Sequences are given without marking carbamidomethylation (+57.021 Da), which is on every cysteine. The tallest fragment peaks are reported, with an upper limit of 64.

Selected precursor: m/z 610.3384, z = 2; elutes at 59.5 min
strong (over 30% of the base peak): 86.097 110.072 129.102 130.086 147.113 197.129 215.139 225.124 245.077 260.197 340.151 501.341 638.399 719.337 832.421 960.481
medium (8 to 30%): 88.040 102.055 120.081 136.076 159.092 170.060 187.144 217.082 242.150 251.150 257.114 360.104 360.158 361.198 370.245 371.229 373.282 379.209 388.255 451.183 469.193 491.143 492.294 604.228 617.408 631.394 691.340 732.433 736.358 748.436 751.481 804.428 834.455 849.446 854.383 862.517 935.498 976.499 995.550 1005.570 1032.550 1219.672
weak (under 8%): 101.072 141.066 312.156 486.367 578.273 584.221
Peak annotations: 147.113 y1 +K, 260.197 y2 +I, 388.255 y3 +Q, 501.341 y4 +L, 638.399 y5 +H, 751.481 y6 +L, 995.550 y8 +DE, 225.124 b2 +(pyro)-QL, 340.151 b3 +D, 469.193 b4 +E, 719.337 b6 +LH, 832.421 b7 +L, 960.481 b8 +Q, 129.102 y1-H2O, 130.086 y1-NH3, 370.245 y3-H2O, 371.229 y3-NH3, 862.517 y7-H2O, 451.183 b4-H2O, 197.129 a2, 312.156 a3, 691.340 a6, 804.428 a7, 1219.672 parent, 217.082 internal-DE-CO, 242.150 internal-LQ, 245.077 internal-DE, 251.150 internal-LH, 379.209 internal-HLQ, 492.294 internal-LHLQ, 86.097 Imm-L/I, 88.040 Imm-D, 101.072 Imm-Q, 102.055 Imm-E, 110.072 Imm-H
Candidates:
#1 (pyro)-QLDELHLQIK, 99%
Formula: C55H90N14O17
Monoisotopic mass: 1218.6608 Da
Precursor error: +1.2 ppm
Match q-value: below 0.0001
Probable second peptide in the scan: ELDEDMLIIK, charge 2, m/z 609.82; its peaks: 373.282 y3, 486.367 y4, 617.408 y5, 732.433 y6, 976.499 y8

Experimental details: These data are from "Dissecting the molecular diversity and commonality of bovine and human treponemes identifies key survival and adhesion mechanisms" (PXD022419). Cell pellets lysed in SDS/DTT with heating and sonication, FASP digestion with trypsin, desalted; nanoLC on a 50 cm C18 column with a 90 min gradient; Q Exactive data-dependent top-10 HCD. Peptides were generated by digestion with trypsin. Data were collected on Q Exactive.